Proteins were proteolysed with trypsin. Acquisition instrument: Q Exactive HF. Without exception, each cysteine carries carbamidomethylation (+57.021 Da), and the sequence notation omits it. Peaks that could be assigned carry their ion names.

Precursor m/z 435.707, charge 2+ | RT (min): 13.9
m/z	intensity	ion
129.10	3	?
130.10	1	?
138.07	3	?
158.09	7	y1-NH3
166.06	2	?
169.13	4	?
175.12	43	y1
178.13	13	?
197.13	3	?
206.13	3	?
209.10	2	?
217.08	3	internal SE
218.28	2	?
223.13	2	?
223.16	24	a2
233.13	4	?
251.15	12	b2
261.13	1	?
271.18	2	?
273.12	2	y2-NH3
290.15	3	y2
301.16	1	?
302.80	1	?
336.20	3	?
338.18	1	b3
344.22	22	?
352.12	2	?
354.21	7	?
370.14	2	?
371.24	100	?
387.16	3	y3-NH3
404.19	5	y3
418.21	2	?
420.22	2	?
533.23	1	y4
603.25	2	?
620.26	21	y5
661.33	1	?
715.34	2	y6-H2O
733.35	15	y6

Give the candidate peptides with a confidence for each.
1) HLSENDR [99%]

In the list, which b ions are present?
b2 and b3.

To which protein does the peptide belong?
Large ribosomal subunit assembly factor BipA (typA, B4EZC1, Proteus mirabilis), residues 591 to 597.

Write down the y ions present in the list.
y1, y2, y3, y4, y5 and y6.